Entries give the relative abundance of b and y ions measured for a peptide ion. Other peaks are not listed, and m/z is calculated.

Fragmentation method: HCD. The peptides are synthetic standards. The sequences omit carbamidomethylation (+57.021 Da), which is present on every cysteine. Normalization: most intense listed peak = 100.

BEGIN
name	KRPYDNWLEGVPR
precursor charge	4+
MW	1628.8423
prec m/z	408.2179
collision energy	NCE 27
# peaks
557.30,100 (y5)
428.26,95 (y4)
272.17,62 (y2)
480.74,44 (b7++)
175.12,24 (y1)
774.39,15 (b6)
537.28,15 (b8++)
660.35,9 (b5)
387.70,9 (b6++)
630.31,9 (b10++)
960.47,6 (b7)
136.59,5 (y2++)
371.24,5 (y3)
320.83,4 (b7+++)
285.20,4 (b2)
670.39,4 (y6)
END

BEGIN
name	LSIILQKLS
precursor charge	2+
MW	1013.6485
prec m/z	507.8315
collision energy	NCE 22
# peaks
588.37,100 (y5)
701.46,78 (y6)
398.77,62 (b7++)
201.12,53 (b2)
407.77,52 (y7++)
427.29,48 (b4)
475.29,48 (y4)
455.31,45 (b8++)
796.53,43 (b7)
314.21,40 (b3)
814.54,35 (y7)
347.23,24 (y3)
901.57,21 (y8)
106.05,18 (y1)
219.13,16 (y2)
909.61,15 (b8)
668.43,15 (b6)
540.38,14 (b5)
451.29,4 (y8++)
351.23,3 (y6++)
294.69,1 (y5++)
END

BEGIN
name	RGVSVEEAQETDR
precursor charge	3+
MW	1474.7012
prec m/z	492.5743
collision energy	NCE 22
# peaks
520.24,100 (y4)
648.29,79 (y5)
499.30,75 (b5)
757.38,73 (b7)
628.34,62 (b6)
414.71,58 (b8++)
379.20,57 (b7++)
391.19,52 (y3)
324.65,29 (y5++)
719.33,29 (y6)
360.17,28 (y6++)
314.67,24 (b6++)
828.42,23 (b8)
400.23,20 (b4)
848.37,14 (y7)
543.26,13 (b10++)
478.74,11 (b9++)
290.15,11 (y2)
424.69,8 (y7++)
175.12,7 (y1)
956.48,5 (b9)
489.21,5 (y8++)
313.20,4 (b3)
260.62,3 (y4++)
250.15,3 (b5++)
977.42,3 (y8)
593.79,2 (b11++)
538.75,1 (y9++)
196.10,1 (y3++)
651.30,1 (b12++)
1085.52,1 (b10)
END

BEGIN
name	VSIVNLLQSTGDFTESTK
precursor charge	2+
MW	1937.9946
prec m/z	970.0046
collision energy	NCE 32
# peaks
1072.48,100 (y10)
1313.62,92 (y12)
1200.54,57 (y11)
712.35,50 (y6)
985.45,50 (y9)
300.19,47 (b3)
884.40,41 (y8)
565.28,36 (y5)
1540.75,36 (y14)
335.19,35 (y3)
626.39,32 (b6)
464.24,24 (y4)
187.11,22 (b2)
1426.71,20 (y13)
827.38,15 (y7)
399.26,14 (b4)
513.30,11 (b5)
248.16,10 (y2)
147.11,8 (y1)
739.47,8 (b7)
1639.82,7 (y15)
END

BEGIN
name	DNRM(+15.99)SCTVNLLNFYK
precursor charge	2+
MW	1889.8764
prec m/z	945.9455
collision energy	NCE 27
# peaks
888.43,100 (y14++)
310.18,25 (y2)
571.29,22 (y4)
791.36,21 (b13++)
604.26,13 (b10++)
1320.60,13 (b11)
457.24,13 (y3)
684.37,11 (y5)
980.39,10 (b8)
717.83,8 (b12++)
1434.65,8 (b12)
1207.52,7 (b10)
911.50,7 (y7)
547.72,7 (b9++)
1581.71,7 (b13)
797.46,6 (y6)
147.11,5 (y1)
660.81,3 (b11++)
1094.44,3 (b9)
386.18,3 (b3)
END

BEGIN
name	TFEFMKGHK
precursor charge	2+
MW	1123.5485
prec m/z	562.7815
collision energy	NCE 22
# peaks
876.44,100 (y7)
249.12,59 (b2)
438.72,52 (y7++)
747.40,45 (y6)
978.45,32 (b8)
147.11,29 (y1)
512.26,27 (y8++)
378.17,25 (b3)
600.33,23 (y5)
341.19,16 (y3)
489.73,13 (b8++)
525.23,12 (b4)
469.29,12 (y4)
656.27,7 (b5)
841.39,5 (b7)
284.17,5 (y2)
END